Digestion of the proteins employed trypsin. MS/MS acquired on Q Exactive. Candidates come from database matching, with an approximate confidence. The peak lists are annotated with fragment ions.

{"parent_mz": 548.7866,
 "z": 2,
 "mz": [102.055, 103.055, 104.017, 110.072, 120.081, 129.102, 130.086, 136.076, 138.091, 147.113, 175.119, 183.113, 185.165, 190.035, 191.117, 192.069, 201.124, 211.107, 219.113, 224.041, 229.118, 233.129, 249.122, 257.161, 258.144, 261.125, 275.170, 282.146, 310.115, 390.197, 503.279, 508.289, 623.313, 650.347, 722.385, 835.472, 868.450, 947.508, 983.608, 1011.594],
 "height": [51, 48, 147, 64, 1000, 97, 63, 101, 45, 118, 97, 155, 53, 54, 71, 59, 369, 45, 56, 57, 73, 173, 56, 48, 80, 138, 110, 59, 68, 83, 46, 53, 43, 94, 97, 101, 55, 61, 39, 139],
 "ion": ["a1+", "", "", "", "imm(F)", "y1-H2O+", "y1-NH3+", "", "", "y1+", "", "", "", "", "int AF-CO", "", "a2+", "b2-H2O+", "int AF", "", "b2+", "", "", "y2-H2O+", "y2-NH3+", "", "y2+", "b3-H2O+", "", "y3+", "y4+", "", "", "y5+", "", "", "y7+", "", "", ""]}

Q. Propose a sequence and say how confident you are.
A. EVAFFIDQK
Posterior probability: 0.99

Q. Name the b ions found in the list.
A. b2.

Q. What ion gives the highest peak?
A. m/z 120.081 is imm(F): the immonium ion of phenylalanine.

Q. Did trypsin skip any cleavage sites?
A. No, none.

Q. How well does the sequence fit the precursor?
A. The mass error is -1.3 ppm, as the calculated m/z is 548.7873.